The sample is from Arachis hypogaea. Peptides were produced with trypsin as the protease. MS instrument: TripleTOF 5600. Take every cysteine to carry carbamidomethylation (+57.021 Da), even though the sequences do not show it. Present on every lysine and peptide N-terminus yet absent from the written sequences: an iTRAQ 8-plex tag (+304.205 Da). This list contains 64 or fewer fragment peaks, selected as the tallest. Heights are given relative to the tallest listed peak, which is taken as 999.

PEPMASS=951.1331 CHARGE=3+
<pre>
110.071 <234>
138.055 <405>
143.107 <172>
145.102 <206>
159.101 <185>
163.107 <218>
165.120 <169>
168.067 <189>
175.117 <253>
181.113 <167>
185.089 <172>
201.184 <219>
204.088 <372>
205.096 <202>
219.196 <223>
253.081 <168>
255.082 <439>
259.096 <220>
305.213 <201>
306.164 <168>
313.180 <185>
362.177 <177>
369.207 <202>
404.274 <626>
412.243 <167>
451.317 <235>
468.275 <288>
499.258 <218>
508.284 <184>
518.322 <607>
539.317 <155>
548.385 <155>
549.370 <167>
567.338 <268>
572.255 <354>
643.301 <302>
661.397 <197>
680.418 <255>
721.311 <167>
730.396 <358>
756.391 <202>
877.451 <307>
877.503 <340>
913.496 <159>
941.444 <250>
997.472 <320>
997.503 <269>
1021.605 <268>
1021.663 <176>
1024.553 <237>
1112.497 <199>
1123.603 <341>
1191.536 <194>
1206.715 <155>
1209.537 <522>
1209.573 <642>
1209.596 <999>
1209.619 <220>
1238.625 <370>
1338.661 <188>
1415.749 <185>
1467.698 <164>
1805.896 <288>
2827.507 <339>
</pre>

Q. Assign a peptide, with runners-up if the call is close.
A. VNPN(deam)FFVDFGAEPDGPSLAHEMR
Confidence in the match: confident

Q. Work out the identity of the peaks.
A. {"imm(H)": 110.071, "y1": 175.117, "tag ion": 305.213, "y2": 306.164, "b1": 404.274, "y9²⁺": 499.258, "b2": 518.322, "y4": 572.255, "y5": 643.301, "PN(deam)FFVD internal": 721.311, "b4": 730.396, "y6": 756.391, "y9": 997.503, "b6": 1024.553, "y10": 1112.497, "b7": 1123.603, "y11-H2O": 1191.536, "y11": 1209.573, "b8": 1238.625}